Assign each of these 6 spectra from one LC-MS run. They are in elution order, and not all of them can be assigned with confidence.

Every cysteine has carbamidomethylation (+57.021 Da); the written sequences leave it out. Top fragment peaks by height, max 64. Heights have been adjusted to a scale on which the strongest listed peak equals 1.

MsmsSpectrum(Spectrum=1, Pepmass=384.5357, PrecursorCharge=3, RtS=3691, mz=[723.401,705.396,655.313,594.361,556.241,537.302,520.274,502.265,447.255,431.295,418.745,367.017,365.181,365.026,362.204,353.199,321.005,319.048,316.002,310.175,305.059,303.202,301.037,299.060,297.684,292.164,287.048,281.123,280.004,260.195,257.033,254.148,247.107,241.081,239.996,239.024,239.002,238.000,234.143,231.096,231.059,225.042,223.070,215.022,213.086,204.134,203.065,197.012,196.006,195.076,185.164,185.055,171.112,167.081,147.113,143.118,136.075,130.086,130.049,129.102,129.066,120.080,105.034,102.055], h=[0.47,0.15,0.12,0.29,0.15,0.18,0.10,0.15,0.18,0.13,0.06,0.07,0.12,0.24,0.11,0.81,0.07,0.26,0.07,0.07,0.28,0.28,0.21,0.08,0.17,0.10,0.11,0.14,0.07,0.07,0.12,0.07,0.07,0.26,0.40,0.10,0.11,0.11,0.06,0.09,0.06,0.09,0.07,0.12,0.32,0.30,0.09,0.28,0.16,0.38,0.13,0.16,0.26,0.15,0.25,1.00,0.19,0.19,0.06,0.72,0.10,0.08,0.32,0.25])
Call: EEGIEYKVGK
Probability correct: 0.99
Mods: none
Intensity explained: 40%
Order not shown by the fragments: none
Fragment ions: a1 at 102.055; y1-18 at 129.102; y1-17 at 130.086; immonium Y at 136.075; y1 at 147.113; y2 at 204.134; a2 at 231.096; b2-18 at 241.081; y5^2 at 297.684; y3 at 303.202; y6-18^2 at 353.199; y6^2 at 362.204; y7^2 at 418.745; y4 at 431.295; y8^2 at 447.255; EYKV internal at 520.274; y5 at 594.361; y6-18 at 705.396; y6 at 723.401

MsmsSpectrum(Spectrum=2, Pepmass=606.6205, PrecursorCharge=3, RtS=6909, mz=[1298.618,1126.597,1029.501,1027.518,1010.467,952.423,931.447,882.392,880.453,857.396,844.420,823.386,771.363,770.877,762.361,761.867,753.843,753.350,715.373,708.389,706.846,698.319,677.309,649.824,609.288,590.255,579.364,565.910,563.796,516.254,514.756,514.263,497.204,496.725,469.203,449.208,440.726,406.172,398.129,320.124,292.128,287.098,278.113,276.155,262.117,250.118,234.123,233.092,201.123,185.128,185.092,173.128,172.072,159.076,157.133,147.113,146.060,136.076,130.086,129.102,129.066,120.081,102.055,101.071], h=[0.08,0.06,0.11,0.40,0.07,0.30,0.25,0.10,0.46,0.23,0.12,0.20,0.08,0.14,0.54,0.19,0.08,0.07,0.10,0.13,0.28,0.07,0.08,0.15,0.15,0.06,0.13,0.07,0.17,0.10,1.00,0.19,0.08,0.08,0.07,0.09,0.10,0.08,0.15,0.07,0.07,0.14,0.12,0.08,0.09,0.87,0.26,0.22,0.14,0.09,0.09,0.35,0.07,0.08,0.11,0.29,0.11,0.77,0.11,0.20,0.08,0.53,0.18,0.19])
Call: NYQNGDVFGDEYRIK
Probability correct: 0.99
Mods: none
Intensity explained: 55%
Order not shown by the fragments: N1-Y2, G5-D6, G9-E11, Y12-I14
Fragment ions: immonium Q at 101.071; immonium E at 102.055; immonium F at 120.081; y1-18 at 129.102; y1-17 at 130.086; immonium Y at 136.076; y1 at 147.113; NG internal at 172.072; a2 at 250.118; b2 at 278.113; NGD internal at 287.098; YQ internal at 292.128; FGD internal at 320.124; b3 at 406.172; y7^2 at 440.726; y8^2 at 514.263; y9^2 at 563.796; y4 at 579.364; y11^2 at 649.824; y12-17^2 at 698.319; y12^2 at 706.846; y13-18^2 at 761.867; y13-17^2 at 762.361; y13^2 at 770.877; y7 at 880.453; y8 at 1027.518; y9 at 1126.597; y11 at 1298.618

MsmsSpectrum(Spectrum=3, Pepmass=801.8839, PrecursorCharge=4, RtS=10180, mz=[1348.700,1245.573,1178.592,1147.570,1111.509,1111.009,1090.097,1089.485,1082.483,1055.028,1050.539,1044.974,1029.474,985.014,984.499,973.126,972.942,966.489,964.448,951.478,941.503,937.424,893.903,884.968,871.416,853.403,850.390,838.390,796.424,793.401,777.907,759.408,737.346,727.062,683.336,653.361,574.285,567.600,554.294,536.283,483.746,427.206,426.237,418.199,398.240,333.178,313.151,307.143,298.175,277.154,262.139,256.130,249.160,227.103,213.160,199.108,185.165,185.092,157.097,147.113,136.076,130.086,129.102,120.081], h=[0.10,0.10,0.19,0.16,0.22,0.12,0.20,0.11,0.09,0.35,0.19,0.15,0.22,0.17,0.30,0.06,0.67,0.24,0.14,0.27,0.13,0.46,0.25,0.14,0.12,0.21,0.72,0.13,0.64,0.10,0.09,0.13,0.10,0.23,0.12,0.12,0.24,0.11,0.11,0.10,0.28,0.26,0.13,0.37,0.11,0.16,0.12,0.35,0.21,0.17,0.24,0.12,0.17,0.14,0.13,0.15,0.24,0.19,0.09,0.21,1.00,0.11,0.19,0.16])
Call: TPVEGAQTSIYLASSPEVEGVSGRYFGDCK
Probability correct: 0.99
Mods: only the fixed ones
Intensity explained: 53%
Order not shown by the fragments: T1-P2, E4-Q7, T8-S9, P16-E17, V18-E19, G20-V21, S22-D28
Fragment ions: immonium F at 120.081; y1-18 at 129.102; y1-17 at 130.086; immonium Y at 136.076; y1 at 147.113; GV internal at 157.097; SP internal at 185.092; b2 at 199.108; PE internal at 227.103; IY-28 internal at 249.160; IY internal at 277.154; b3 at 298.175; y2 at 307.143; b7 at 683.336; y13^2 at 737.346; y15^2 at 850.390; b9-18 at 853.403; b9 at 871.416; y16^2 at 893.903; y17^2 at 937.424; b10-18 at 966.489; y18^2 at 972.942; b10 at 984.499; y19^2 at 1029.474; y9 at 1089.485; y20^2 at 1111.009; y20^2+i at 1111.509; b11 at 1147.570; y11 at 1245.573

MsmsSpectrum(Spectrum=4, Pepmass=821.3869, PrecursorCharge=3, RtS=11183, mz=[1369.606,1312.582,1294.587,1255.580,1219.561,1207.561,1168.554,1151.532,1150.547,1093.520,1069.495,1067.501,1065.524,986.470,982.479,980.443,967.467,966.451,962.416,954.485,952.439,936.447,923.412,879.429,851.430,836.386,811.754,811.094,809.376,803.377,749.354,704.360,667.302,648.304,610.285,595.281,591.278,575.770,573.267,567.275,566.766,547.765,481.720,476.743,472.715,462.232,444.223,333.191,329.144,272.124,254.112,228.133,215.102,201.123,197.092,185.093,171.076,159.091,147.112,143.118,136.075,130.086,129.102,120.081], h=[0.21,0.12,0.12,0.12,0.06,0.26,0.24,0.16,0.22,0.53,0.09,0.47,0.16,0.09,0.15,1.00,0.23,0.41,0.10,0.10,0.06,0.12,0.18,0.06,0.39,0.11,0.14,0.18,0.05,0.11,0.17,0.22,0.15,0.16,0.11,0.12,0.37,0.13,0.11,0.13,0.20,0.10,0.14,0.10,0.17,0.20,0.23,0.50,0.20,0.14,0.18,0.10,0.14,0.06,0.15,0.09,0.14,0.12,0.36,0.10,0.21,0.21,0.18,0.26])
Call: [+42.0106]-ATGGYRTSSGLGGSTTDFLEEWK
Probability correct: 0.99
Mods: acetylation on the N-terminus
Intensity explained: 80%
Order not shown by the fragments: A1-T2, Y5-R6
Fragment ions: immonium F at 120.081; y1-18 at 129.102; y1-17 at 130.086; immonium Y at 136.075; y1 at 147.112; immonium W at 159.091; b2-18 at 197.092; b2 at 215.102; GLG internal at 228.133; b3-18 at 254.112; b3 at 272.124; b4 at 329.144; y2 at 333.191; y3-18 at 444.223; y3 at 462.232; b10-18^2 at 481.720; b12-18^2 at 566.766; y4-18 at 573.267; b12^2 at 575.770; y4 at 591.278; b13-18^2 at 595.281; b6 at 648.304; y5 at 704.360; b7 at 749.354; b8 at 836.386; y6 at 851.430; b9 at 923.412; b19^2 at 936.447; a10 at 952.439; b10-18 at 962.416; y7 at 966.451; b10 at 980.443; a11 at 1065.524; y8 at 1067.501; b11 at 1093.520; b12 at 1150.547; y9-17 at 1151.532; y9 at 1168.554; b13 at 1207.561; y10 at 1255.580; b14 at 1294.587; y11 at 1312.582; y12 at 1369.606

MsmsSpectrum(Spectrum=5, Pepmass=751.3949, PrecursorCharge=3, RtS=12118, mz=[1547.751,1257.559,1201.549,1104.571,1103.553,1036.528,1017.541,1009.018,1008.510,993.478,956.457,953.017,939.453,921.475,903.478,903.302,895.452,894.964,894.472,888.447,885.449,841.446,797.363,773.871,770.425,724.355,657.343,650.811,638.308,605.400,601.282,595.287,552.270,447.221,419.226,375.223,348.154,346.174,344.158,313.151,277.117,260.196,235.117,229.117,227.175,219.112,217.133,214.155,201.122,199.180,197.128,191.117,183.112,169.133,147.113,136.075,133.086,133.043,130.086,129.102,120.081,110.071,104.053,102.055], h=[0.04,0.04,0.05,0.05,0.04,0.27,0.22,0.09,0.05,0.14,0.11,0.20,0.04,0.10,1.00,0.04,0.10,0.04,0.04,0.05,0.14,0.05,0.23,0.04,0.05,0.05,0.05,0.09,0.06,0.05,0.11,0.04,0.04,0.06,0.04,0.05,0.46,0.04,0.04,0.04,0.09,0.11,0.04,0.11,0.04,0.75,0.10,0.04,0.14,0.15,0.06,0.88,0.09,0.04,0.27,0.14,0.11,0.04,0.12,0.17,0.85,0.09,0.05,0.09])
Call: AFEVPARANFLN[+0.9840]SNDVFVLK
Probability correct: 0.55
Lower-ranked matches: AFEVPARANFLNSN[+0.9840]DVFVLK 0.35
The doubt is over which residue is modified.
Fragment ions, assuming the first: immonium E at 102.055; immonium F at 120.081; y1-18 at 129.102; y1-17 at 130.086; y1 at 147.113; VP-28 internal at 169.133; a2 at 191.117; VP internal at 197.128; EV-28 internal at 201.122; b2 at 219.112; EV internal at 229.117; y2 at 260.196; FE internal at 277.117; b3 at 348.154; a4 at 419.226; b4 at 447.221; y5 at 605.400; PARANF internal at 657.343; y16-18^2 at 894.472; y16-17^2 at 894.964; y16^2 at 903.478; y17^2 at 953.017; y18-17^2 at 1009.018; y18^2 at 1017.541; y9 at 1036.528; b10 at 1103.553

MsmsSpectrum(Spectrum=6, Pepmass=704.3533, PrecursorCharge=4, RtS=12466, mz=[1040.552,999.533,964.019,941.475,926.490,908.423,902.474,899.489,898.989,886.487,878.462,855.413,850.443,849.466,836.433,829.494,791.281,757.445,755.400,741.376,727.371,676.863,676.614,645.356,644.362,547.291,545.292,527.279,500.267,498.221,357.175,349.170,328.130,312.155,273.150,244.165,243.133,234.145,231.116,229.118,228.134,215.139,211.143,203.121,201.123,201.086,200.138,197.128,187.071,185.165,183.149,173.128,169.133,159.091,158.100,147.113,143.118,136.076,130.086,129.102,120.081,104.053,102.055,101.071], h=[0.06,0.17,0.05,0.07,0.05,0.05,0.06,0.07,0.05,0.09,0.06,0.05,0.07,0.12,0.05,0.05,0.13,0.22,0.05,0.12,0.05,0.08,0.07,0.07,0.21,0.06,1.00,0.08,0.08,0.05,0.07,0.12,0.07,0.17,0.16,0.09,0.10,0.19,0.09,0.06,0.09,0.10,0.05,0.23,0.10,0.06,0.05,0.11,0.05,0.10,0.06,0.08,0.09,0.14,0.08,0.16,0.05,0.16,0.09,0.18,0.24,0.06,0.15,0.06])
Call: MVDDGSGEVQVWRIENLELVPVDSK
Probability correct: 0.99
Mods: none
Intensity explained: 67%
Order not shown by the fragments: M1-V2, D3-E8, V9-Q10, W12-N16, P21-V22
Fragment ions: immonium Q at 101.071; immonium E at 102.055; immonium M at 104.053; y1-18 at 129.102; y1-17 at 130.086; y1 at 147.113; immonium W at 159.091; VP-28 internal at 169.133; GE internal at 187.071; VP internal at 197.128; VQ-28 internal at 200.138; EV-28 internal at 201.123; a2 at 203.121; IE-28 internal at 215.139; VQ internal at 228.134; EV internal at 229.118; b2 at 231.116; y2 at 234.145; IE internal at 243.133; y5^2 at 273.150; PVD internal at 312.155; b3-18 at 328.130; y3 at 349.170; EVQ internal at 357.175; y5-18 at 527.279; y5 at 545.292; y6 at 644.362; y7 at 757.445; b8 at 791.281; y14^2 at 849.466; y8 at 886.487; y15^2 at 898.989; y15^2+i at 899.489; b16^2 at 908.423

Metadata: Sample species: Homo sapiens. Conditions of this sample: material: colorectal tissue, microdissected cells (FFPE); clinical group: normal mucosa. Protease for the digest: trypsin. Dissociation method: HCD.